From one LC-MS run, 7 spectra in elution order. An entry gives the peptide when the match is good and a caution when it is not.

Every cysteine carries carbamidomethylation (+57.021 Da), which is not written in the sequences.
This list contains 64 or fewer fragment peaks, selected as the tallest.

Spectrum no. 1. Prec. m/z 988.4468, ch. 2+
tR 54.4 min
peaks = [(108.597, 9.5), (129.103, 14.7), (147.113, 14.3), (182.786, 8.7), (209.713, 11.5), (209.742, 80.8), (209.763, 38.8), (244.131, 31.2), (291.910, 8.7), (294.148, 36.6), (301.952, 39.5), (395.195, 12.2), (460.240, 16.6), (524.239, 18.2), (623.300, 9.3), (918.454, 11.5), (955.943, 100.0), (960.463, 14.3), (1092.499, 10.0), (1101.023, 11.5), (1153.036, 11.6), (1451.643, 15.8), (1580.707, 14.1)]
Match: LSEQAERYDEMVETM(ox)K isolated at M+1
Posterior probability: 90%
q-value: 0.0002
Labelled peaks: 129.103 (y1-H2O), 147.113 (y1), 294.148 (y2), 395.195 (y3), 460.240 (y4-CH4SO), 524.239 (y4), 623.300 (y5), 955.943 (precursor-CH4SO^2), 1092.499 (b9), 1451.643 (b12), 1580.707 (b13)

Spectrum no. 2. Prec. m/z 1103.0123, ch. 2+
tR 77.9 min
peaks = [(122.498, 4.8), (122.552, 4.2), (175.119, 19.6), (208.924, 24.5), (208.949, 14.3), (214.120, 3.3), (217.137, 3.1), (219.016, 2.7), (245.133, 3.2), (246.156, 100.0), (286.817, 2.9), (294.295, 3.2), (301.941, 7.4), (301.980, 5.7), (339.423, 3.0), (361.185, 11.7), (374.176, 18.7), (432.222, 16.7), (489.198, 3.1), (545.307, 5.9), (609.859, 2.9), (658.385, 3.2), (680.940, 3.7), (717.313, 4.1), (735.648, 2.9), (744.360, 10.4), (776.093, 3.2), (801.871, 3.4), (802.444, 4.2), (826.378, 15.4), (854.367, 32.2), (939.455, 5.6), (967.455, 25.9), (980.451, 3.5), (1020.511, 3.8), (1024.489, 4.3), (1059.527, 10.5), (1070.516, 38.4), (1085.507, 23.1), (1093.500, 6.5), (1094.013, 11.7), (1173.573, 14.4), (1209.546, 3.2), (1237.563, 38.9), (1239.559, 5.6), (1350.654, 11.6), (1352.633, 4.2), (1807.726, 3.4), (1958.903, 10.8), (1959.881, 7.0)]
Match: IMEIDDHIGCAM(ox)SGLIADAR isolated at M+1
Posterior probability: 99%
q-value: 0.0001
Labelled peaks: 175.119 (y1), 217.137 (a2), 245.133 (b2), 246.156 (y2), 361.185 (y3), 374.176 (b3), 432.222 (y4), 545.307 (y5), 658.385 (y6), 717.313 (b6), 744.360 (y14^2), 801.871 (y15^2), 802.444 (y8), 826.378 (a7), 854.367 (b7), 967.455 (b8), 980.451 (y18^2), 1020.511 (y10), 1024.489 (b9), 1070.516 (precursor-CH4SO^2), 1093.500 (precursor-H2O^2), 1094.013 (precursor-NH3^2), 1173.573 (y12-CH4SO), 1237.563 (y12), 1350.654 (y13), 1958.903 (b18), 1959.881 (y18)

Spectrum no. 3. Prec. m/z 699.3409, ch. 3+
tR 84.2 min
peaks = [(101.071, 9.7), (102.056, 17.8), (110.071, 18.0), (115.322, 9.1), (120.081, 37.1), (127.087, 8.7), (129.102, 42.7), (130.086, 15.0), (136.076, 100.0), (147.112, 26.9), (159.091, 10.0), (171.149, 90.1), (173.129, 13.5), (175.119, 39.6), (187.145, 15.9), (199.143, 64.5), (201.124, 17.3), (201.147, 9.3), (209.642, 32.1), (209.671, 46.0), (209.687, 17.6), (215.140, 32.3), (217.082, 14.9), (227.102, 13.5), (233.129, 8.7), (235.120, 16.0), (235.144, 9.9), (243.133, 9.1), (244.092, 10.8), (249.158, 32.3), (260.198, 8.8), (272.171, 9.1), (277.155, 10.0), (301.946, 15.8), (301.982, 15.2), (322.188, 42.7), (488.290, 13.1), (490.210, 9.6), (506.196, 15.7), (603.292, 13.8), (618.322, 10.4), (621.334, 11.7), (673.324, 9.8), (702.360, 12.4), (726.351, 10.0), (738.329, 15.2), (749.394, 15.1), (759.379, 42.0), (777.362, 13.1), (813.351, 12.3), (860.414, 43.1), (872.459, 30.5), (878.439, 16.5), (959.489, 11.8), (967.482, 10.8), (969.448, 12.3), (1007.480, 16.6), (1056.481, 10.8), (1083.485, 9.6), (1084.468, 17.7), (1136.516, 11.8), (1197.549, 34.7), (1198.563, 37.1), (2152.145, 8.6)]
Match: RAM(ox)DIVGISEEEQDAIFR isolated at M+1
Posterior probability: 99%
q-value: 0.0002
Labelled peaks: 101.071 (imm(Q)), 102.056 (imm(E)), 120.081 (imm(F)), 175.119 (y1), 322.188 (y2), 490.210 (b4), 603.292 (b5), 621.334 (y5), 702.360 (b6), 749.394 (y6), 759.379 (b7), 860.414 (y7-H2O), 872.459 (b8), 878.439 (y7), 959.489 (b9), 1007.480 (y8), 1136.516 (y9)

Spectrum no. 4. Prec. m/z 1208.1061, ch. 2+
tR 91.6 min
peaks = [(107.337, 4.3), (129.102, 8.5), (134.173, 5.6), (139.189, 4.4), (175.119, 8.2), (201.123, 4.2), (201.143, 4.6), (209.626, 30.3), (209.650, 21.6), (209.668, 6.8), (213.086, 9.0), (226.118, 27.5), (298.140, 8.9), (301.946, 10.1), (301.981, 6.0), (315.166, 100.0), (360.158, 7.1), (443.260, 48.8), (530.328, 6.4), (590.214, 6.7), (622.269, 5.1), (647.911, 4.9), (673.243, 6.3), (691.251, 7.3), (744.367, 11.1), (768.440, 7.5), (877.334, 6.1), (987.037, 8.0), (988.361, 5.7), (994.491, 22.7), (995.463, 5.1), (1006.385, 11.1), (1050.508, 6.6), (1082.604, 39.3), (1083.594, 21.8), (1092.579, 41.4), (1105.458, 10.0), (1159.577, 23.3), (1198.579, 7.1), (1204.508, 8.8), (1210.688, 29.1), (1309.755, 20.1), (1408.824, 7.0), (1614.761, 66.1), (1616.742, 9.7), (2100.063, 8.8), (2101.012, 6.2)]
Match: DDPDFTWEVVKPLKWDKPQA isolated at M+1
Posterior probability: 99%
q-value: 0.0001
Labelled peaks: 213.086 (int. DP), 226.118 (int. PQ), 298.140 (y3-NH3), 315.166 (y3), 443.260 (y4), 590.214 (b5), 673.243 (b6-H2O), 691.251 (b6), 744.367 (y6), 768.440 (int. PLKWDK), 877.334 (b7), 988.361 (b8-H2O), 1006.385 (b8), 1050.508 (b17^2), 1082.604 (y9), 1083.594 (y18-H2O^2), 1092.579 (y18^2), 1105.458 (b9), 1198.579 (precursor-H2O^2), 1204.508 (b10), 1210.688 (y10), 1309.755 (y11), 1408.824 (y12), 2100.063 (b17)

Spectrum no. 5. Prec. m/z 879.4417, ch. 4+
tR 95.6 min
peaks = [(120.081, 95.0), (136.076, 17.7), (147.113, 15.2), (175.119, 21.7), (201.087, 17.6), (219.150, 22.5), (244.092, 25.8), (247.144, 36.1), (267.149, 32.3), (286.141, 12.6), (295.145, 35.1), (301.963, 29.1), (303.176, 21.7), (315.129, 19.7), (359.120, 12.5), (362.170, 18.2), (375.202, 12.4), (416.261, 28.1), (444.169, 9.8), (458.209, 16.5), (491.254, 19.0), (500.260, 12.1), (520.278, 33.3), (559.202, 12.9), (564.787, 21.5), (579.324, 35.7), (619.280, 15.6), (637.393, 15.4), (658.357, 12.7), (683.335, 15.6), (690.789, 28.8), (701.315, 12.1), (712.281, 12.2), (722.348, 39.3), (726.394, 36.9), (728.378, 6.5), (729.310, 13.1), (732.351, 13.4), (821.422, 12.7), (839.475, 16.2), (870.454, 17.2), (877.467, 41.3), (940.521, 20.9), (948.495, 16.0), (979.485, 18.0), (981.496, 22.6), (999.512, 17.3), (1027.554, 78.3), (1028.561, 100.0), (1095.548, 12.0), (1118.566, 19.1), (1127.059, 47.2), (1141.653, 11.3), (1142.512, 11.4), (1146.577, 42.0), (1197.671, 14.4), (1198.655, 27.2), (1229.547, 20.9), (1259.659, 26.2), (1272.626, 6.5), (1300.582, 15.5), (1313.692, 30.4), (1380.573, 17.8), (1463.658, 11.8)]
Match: IRAEEEGLTFIPPFDHPDVIAGQGTVGM(ox)EITR isolated at M+3
Posterior probability: 55%
Labelled peaks: 120.081 (imm(F)), 175.119 (y1), 491.254 (b9-H2O^2), 500.260 (b9^2), 564.787 (b10-H2O^2), 658.357 (y6-CH4SO), 722.348 (y6), 821.422 (y7), 979.485 (y9), 981.496 (b9-H2O), 999.512 (b9), 1127.059 (y21^2), 1146.577 (b10), 1259.659 (b11)

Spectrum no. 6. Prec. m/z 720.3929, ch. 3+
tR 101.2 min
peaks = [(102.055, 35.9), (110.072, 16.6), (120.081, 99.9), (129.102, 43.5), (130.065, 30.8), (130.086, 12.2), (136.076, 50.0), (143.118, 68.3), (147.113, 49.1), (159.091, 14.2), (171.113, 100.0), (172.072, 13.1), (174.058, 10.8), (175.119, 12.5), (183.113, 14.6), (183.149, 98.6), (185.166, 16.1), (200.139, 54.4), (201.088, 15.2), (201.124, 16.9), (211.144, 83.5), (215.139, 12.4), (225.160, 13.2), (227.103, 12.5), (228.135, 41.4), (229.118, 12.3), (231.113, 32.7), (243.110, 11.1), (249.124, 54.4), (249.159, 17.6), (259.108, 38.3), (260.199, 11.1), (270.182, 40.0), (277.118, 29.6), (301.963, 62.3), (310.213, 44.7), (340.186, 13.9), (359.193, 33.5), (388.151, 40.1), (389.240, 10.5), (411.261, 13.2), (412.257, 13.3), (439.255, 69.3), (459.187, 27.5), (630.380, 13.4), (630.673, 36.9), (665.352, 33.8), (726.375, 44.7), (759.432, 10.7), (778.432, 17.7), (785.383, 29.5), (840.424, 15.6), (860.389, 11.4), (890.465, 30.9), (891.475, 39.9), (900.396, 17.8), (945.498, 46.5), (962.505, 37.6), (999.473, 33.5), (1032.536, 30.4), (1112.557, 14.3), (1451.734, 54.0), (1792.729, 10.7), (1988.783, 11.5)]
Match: GLVPIVEPEILVDGSHDIEK
Posterior probability: 99%
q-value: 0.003
Cleavage: one end was not made by the enzyme
Labelled peaks: 102.055 (imm(E)), 110.072 (imm(H)), 129.102 (y1-H2O), 130.086 (y1-NH3), 143.118 (a2), 147.113 (y1), 171.113 (b2), 270.182 (b3), 310.213 (int. LVP), 340.186 (int. PEI), 389.240 (y3), 439.255 (int. PIVE), 665.352 (int. PIVEPE), 726.375 (y13^2), 785.383 (y7), 840.424 (y15^2), 900.396 (y8), 945.498 (y17^2), 999.473 (y9), 1112.557 (y10), 1451.734 (y13)

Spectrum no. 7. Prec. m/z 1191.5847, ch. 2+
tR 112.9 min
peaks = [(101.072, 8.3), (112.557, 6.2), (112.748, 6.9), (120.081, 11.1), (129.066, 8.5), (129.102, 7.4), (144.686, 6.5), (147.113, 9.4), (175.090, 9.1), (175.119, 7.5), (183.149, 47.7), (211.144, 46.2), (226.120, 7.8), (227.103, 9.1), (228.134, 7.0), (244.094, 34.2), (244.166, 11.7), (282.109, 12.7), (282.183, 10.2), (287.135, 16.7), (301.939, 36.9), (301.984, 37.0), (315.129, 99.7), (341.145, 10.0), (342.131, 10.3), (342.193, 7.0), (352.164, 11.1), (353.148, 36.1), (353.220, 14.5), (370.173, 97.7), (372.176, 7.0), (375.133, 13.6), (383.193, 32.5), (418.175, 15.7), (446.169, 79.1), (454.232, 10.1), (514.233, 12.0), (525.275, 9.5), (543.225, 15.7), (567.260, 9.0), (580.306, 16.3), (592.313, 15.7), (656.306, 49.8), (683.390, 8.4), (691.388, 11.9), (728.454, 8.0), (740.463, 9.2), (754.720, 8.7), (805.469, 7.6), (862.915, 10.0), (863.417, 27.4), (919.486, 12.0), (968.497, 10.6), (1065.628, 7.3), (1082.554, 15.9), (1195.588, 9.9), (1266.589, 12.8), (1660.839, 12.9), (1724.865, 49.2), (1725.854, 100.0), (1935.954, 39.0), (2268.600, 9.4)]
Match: GADAMPIPEDSTLYDLVQM(ox)GIK isolated at M+2
Posterior probability: 99%
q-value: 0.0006
Labelled peaks: 101.072 (a2), 129.066 (b2), 129.102 (y1-H2O), 147.113 (y1), 244.094 (b3), 287.135 (a4), 315.129 (b4), 342.131 (int. PED), 418.175 (a5), 446.169 (b5), 543.225 (b6), 592.313 (y5), 656.306 (b7), 691.388 (y6), 740.463 (y7-CH4SO), 862.915 (y15^2), 863.417 (y15^2+i), 919.486 (y8), 1082.554 (y9), 1660.839 (y15-CH4SO), 1724.865 (y15), 1725.854 (y15+i)

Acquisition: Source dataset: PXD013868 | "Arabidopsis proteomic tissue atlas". The specimen is from Arabidopsis thaliana. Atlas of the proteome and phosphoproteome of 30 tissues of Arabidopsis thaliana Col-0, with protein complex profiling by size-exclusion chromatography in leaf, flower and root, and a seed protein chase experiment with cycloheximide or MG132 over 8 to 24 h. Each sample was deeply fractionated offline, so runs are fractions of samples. Tissues homogenized, trypsin digested; full proteome fractionated by hydrophilic strong anion exchange (24 fractions), phosphopeptides IMAC-enriched and basic RP fractionated; native SEC (Superose 6, 80 fractions); DDA on Q Exactive HF. Sample details: strain: Columbia-0; genotype: wild type. The proteins underwent trypsin digestion. The instrument was Q Exactive HF, and the fragmentation method was HCD.